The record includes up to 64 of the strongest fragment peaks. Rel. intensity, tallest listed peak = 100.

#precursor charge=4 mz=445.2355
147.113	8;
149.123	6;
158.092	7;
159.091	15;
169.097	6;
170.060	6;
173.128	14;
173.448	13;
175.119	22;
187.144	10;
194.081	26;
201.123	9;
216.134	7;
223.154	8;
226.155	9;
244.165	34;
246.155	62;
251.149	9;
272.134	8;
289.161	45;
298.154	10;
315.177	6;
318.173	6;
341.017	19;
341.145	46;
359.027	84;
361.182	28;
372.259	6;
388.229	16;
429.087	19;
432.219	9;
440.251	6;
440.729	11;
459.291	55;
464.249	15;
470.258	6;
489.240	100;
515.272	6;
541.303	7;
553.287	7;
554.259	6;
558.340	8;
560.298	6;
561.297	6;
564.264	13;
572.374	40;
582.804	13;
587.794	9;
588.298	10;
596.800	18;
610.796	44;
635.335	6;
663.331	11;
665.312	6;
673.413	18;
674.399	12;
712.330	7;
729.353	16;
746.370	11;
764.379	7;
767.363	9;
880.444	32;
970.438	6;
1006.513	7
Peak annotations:
y_1 +R	175.119
y_3 +GG	289.161
y_4 +V	388.229
b_2 +HI	251.149
b_7	767.363
b_8 +I	880.444
b_8++	440.729
b_11++ +PAG	553.287
b_12++ +D	610.796
y_1-NH3	158.092
y_3-NH3	272.134
y_6-NH3	541.303
b_8-NH3++	432.219
a_2	223.154
int PAGD	341.145
Putative IDs:
  HIGKDTDIPAGDIGVGGR, 90%
Mods: none; Elemental formula: C75H124N24O26; Theoretical neutral mass: 1776.9119 Da; Error: +0.6 ppm; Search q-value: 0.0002; Stretches of unproven order: H1-I2, G3-D7, P9-G11, I13-G14

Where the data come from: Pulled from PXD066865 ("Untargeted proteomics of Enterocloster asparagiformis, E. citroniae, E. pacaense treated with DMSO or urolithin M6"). Proteins were proteolysed with trypsin. Instrument of acquisition: Orbitrap Fusion.